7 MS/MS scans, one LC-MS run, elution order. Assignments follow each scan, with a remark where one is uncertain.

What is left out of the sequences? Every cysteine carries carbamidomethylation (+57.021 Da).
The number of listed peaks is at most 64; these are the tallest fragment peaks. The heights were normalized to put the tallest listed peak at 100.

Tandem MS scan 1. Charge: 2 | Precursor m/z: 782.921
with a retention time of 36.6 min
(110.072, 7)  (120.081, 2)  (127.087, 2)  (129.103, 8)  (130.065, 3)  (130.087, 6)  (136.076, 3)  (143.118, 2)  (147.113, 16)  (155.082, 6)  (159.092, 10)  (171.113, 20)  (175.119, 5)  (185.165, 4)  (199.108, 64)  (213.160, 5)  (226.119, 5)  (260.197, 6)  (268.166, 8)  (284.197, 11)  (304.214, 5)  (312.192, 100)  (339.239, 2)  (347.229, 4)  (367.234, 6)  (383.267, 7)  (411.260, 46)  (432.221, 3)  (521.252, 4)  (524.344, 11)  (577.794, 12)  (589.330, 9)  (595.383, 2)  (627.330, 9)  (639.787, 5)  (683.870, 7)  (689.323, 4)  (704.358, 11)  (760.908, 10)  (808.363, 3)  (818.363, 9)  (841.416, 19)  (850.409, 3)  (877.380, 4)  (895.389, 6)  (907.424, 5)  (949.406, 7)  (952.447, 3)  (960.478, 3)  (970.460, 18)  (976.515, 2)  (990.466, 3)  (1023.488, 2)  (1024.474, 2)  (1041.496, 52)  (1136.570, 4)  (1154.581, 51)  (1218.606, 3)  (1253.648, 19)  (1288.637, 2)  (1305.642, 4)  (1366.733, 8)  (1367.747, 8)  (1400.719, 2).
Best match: [Delta:H(2)C(2)]-TALVIAEHDNQSIK [0.85]
Backbone bonds with an ion: 11 of 13
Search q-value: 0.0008
From protein: Electron transfer flavoprotein subunit alpha (fixB, Q0KDF9)
Position in protein: 2-15
What each peak is: immonium H (110.07), y1-H2O+ (129.10), y1-NH3+ (130.09), y1+ (147.11), a2+ (171.11), internal-LV-CO (185.17), b2+ (199.11), internal-LV (213.16), y2+ (260.20), a3+ (284.20), b3+ (312.19), y3+ (347.23), a4+ (383.27), b4+ (411.26), y9++ (521.25), b5+ (524.34), y10++ (577.79), y5+ (589.33), b6+ (595.38), y11++ (627.33), y12++ (683.87), y6+ (704.36), y7+ (841.42), y8-H2O+ (952.45), y8+ (970.46), b9+ (976.52), y9-H2O+ (1023.49), y9-NH3+ (1024.47), y9+ (1041.50), y10-H2O+ (1136.57), y10+ (1154.58), b11+ (1218.61), y11+ (1253.65), b12+ (1305.64), y12+ (1366.73), y12+ isotope (1367.75), b13-H2O+ (1400.72)

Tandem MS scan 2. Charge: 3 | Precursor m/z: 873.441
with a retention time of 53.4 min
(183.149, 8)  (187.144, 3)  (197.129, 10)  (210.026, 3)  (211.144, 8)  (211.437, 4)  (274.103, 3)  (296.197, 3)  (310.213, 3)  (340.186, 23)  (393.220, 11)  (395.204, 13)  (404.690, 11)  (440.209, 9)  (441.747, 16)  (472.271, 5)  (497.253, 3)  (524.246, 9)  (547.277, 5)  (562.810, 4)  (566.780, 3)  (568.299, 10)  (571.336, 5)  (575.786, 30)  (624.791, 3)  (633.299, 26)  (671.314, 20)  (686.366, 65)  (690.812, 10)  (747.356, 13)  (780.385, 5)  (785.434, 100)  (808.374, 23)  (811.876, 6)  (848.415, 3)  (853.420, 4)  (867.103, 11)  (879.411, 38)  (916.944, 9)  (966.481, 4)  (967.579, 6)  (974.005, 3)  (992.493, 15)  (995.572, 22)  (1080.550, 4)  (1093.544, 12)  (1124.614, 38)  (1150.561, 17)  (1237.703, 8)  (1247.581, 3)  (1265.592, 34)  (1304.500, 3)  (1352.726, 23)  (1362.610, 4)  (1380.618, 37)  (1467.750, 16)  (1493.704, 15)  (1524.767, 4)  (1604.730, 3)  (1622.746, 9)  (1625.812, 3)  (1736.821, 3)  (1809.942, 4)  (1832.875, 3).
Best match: RAMIVDVPIELDN[Deamidated]GTIAHFEGYR at M+1 [0.90]
Backbone bonds with an ion: 17 of 22
From protein: Glutamate dehydrogenase (gdhA1, Q0KEF0)
Position in protein: 57-79
What each peak is: internal-PI-CO (183.15), internal-VP (197.13), internal-PI (211.14), internal-N[Deamidated]GT (274.10), internal-VPI (310.21), internal-PIE (340.19), b7++ (393.22), y3+ (395.20), y6++ (404.69), y7++ (440.21), b8++ (441.75), b4+ (472.27), y4+ (524.25), y9++ (547.28), b10++ (562.81), y10-H2O++ (566.78), internal-PIELD (568.30), b5+ (571.34), y10++ (575.79), y11-NH3++ (624.79), y11++ (633.30), y5+ (671.31), b6+ (686.37), y12++ (690.81), y13++ (747.36), b7+ (785.43), y6+ (808.37), y14++ (811.88), p-H2O+++ (867.10), y7+ (879.41), y16++ (916.94), y17++ (966.48), a9+ (967.58), b18++ (974.01), y8+ (992.49), b9+ (995.57), y9+ (1093.54), b10+ (1124.61), y10+ (1150.56), b11+ (1237.70), y11-H2O+ (1247.58), y11+ (1265.59), b12+ (1352.73), y12-H2O+ (1362.61), y12+ (1380.62), b13+ (1467.75), y13+ (1493.70), b14+ (1524.77), y14-H2O+ (1604.73), y14+ (1622.75), b15+ (1625.81), b17+ (1809.94), y16+ (1832.88)

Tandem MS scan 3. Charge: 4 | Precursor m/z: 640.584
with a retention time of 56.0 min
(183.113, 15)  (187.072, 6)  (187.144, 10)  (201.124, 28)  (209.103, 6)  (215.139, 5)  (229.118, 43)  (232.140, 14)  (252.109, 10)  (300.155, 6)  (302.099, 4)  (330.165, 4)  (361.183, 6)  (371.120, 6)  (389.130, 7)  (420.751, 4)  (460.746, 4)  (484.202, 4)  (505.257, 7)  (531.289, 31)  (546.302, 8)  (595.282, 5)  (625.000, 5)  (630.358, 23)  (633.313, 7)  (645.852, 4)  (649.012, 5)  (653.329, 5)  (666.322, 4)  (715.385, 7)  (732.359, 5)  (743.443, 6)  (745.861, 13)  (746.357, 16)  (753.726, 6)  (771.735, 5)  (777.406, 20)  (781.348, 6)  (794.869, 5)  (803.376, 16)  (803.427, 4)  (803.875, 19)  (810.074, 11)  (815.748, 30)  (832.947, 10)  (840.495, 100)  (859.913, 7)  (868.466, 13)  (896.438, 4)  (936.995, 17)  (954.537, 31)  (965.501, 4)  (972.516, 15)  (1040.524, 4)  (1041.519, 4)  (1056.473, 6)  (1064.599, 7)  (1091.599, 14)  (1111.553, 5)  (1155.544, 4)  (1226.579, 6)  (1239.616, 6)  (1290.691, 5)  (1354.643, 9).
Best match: IDADSIAHAFQVAQHNPLVGLEGR at M+1 [0.99]
Backbone bonds with an ion: 17 of 23
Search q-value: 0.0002
From protein: DUF1688 family protein (H16_B1596, Q0K0U3)
Position in protein: 201-224
What each peak is: internal-DA (187.07), a2+ (201.12), internal-AH (209.10), b2+ (229.12), y2+ (232.14), internal-HN (252.11), b3+ (300.16), internal-DAD (302.10), y3+ (361.18), internal-DADS (389.13), y8++ (420.75), b5-H2O+ (484.20), y5+ (531.29), y10++ (546.30), y17+++ (625.00), y6+ (630.36), y12++ (645.85), y20+++ (715.39), y7+ (743.44), y21+++ (753.73), y22+++ (777.41), y23+++ (815.75), y15++ (832.95), y8+ (840.50), b16++ (859.91), y16++ (868.47), y17++ (937.00), y9+ (954.54), y18++ (972.52), y10+ (1091.60), y12+ (1290.69)

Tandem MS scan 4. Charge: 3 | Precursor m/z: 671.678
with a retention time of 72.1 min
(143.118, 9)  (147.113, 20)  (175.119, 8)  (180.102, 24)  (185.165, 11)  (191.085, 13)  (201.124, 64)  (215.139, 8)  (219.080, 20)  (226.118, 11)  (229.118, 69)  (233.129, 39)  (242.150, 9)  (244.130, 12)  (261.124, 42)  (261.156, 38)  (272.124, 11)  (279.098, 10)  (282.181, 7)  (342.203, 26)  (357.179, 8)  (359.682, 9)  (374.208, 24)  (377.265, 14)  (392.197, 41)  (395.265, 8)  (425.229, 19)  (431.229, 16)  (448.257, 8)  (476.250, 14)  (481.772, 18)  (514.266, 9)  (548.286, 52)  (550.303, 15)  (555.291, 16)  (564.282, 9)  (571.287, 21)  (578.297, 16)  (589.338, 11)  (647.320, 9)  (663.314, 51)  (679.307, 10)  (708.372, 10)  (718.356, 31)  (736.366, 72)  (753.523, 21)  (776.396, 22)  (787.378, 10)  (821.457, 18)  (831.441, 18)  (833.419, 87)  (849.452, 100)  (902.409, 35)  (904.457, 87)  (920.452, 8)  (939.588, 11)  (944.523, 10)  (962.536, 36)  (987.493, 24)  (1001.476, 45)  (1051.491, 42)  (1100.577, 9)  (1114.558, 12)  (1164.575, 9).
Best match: PYLGFSALLM[Oxidation]AGLDGVMNK [0.99]
Backbone bonds with an ion: 15 of 18
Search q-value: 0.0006
From protein: Glutamine synthetase (glnA1, Q0K990)
Position in protein: 370-388
Termini: one end was not made by the enzyme
What each peak is: y1+ (147.11), internal-M[Oxidation]A-CO (191.09), internal-LD-CO (201.12), internal-M[Oxidation]A (219.08), internal-LD (229.12), a2+ (233.13), internal-AGL (242.15), y2-NH3+ (244.13), b2+ (261.12), y2+ (261.16), internal-DGV (272.12), internal-AGLD (357.18), b3+ (374.21), y3+ (392.20), b4+ (431.23), y5+ (548.29), a5+ (550.30), b5+ (578.30), b6-H2O+ (647.32), y6+ (663.31), a7+ (708.37), b7+ (736.37), y7+ (776.40), a8+ (821.46), b8-H2O+ (831.44), y8+ (833.42), b8+ (849.45), y9+ (904.46), b9-H2O+ (944.52), b9+ (962.54), y10-CH4SO+ (987.49), y10+ (1051.49), y11-CH4SO+ (1100.58), y11+ (1164.58)

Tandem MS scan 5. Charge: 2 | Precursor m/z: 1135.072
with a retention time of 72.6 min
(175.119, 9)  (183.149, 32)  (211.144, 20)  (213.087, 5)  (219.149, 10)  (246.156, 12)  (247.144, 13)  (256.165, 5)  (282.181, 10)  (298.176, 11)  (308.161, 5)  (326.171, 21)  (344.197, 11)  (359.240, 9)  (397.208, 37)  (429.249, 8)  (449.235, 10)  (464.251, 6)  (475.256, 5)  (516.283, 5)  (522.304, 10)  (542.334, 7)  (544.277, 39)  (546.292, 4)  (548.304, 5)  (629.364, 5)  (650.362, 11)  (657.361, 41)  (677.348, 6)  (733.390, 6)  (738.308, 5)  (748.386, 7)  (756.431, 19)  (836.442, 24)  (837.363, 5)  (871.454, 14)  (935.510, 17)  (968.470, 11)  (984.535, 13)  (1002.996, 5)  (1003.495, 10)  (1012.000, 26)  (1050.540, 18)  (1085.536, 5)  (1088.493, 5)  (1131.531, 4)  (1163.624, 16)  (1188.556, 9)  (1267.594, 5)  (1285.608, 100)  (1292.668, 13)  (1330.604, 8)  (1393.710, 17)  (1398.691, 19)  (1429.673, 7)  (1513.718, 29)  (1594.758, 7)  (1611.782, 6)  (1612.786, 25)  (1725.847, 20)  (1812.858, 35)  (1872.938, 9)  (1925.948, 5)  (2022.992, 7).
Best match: DPLAFLVDLPGYGYAEVSGSAK [0.99]
Backbone bonds with an ion: 15 of 21
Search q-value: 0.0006
From protein: Probable GTP-binding protein EngB (engB, Q0K651)
Position in protein: 75-96
Termini: one end was not made by the enzyme
What each peak is: internal-PL-CO (183.15), internal-PL (211.14), b2+ (213.09), internal-PLA (282.18), a3+ (298.18), b3-H2O+ (308.16), b3+ (326.17), y4-H2O+ (344.20), b4+ (397.21), internal-PLAF (429.25), y5+ (449.24), internal-FLVD (475.26), a5+ (516.28), internal-PLAFL (542.33), b5+ (544.28), y6+ (548.30), a6+ (629.36), b6+ (657.36), y7+ (677.35), y8+ (748.39), b7+ (756.43), b8+ (871.45), y10+ (968.47), b9+ (984.54), y11+ (1131.53), y12+ (1188.56), y13-H2O+ (1267.59), y13+ (1285.61), y14+ (1398.69), y15+ (1513.72), y16+ (1612.79), y18+ (1872.94), y19-H2O+ (1925.95)

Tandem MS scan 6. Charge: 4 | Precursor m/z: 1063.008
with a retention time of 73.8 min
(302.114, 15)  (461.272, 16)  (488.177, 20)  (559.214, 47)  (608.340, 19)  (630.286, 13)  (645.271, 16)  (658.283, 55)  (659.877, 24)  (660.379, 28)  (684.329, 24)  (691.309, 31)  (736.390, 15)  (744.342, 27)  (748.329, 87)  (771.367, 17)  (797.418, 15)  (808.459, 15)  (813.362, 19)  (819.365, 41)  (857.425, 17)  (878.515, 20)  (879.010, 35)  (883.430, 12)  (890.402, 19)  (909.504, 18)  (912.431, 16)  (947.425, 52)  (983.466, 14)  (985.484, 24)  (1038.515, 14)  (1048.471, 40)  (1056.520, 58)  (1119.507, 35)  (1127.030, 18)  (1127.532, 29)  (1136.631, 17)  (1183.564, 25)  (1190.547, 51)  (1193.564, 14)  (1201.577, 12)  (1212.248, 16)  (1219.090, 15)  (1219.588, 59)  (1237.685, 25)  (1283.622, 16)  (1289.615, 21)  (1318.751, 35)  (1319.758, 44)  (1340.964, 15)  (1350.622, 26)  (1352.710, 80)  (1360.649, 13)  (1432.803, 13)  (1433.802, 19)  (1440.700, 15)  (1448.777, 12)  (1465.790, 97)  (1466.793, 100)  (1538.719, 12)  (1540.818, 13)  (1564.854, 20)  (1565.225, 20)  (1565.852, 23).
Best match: LLSDQ[Deamidated]LN[Deamidated]AIM[Oxidation]HDPAFQALEGAWTGLHDMVYGTETGTSLK [0.75]
What each peak is: b8+ (857.43), y10-H2O+ (1038.52), y10+ (1056.52), y21++ (1127.03), b21++ (1127.53), y22++ (1183.56), y33+++ (1193.56), y23++ (1219.09), y27++ (1440.70), y14+ (1538.72)
Further peaks fit a co-eluting peptide: ESAEVEVLQAYMPAALSDEEVAAEVQQAVAATGAAGPQDM[Oxidation]GK [z=4] - b6+ (645.27), y6+ (691.31), b7+ (744.34), y7+ (748.33), y8+ (819.37), y9+ (890.40), y10+ (947.43), b9+ (985.48), y11+ (1048.47), y12+ (1119.51), y13+ (1190.55), b11+ (1219.59), y14+ (1289.62), b12+ (1350.62), y15+ (1360.65)

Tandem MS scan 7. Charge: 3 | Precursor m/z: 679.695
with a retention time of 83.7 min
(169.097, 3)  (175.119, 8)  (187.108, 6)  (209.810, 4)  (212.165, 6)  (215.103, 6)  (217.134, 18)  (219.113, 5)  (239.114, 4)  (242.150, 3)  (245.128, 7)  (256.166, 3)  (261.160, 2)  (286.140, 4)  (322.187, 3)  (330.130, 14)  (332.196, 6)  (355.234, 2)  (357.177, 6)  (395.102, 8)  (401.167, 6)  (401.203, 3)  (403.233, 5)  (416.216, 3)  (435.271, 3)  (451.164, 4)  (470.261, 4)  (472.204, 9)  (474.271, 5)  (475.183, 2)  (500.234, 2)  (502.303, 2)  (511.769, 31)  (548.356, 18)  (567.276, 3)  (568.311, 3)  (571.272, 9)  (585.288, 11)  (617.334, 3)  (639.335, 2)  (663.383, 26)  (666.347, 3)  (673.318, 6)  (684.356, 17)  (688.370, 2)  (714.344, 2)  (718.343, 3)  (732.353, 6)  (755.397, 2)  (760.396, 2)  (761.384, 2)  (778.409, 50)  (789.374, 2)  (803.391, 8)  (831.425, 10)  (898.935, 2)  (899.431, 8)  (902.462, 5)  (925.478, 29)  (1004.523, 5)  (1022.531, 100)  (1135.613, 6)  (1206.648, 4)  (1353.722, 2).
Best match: VDDVAALFALPFN[Deamidated]DLLFR [0.99]
Backbone bonds with an ion: 15 of 17
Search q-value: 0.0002
From protein: Biotin synthase (bioB, Q0KF86)
Position in protein: 35-52
What each peak is: y1+ (175.12), a2+ (187.11), b2+ (215.10), internal-PF-CO (217.13), internal-FA (219.11), internal-VAA (242.15), internal-PF (245.13), internal-AAL (256.17), internal-LF (261.16), internal-DVA (286.14), y2+ (322.19), b3+ (330.13), y5++ (332.20), internal-VAAL (355.23), internal-DVAA (357.18), internal-DDVA (401.17), internal-AALF (403.23), y3+ (435.27), internal-PFN[Deamidated]D (475.18), b5+ (500.23), y8++ (511.77), y4+ (548.36), y9++ (568.31), b6+ (571.27), y5+ (663.38), b7-H2O+ (666.35), b7+ (684.36), y6-H2O+ (760.40), y6-NH3+ (761.38), y6+ (778.41), b8+ (831.43), b9+ (902.46), y7+ (925.48), y8-H2O+ (1004.52), y8+ (1022.53), y9+ (1135.61), y10+ (1206.65), y11+ (1353.72)

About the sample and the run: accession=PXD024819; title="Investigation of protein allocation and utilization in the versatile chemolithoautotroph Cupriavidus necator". The sample material stems from Cupriavidus necator H16. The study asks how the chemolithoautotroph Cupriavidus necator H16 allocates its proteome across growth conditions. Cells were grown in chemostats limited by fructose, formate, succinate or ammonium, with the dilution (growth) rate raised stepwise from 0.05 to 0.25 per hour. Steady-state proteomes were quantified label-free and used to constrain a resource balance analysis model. Sample details: strain: H16 (DSM 428); genome: GCA_000009285.2; material: whole cells; setting: chemostat steady state; medium: minimal medium, ammonium limitation (fructose carbon source); dilution rate: 0.25 per hour. For digestion, trypsin was used. Fragmentation was carried out by HCD, with Q Exactive HF as the instrument.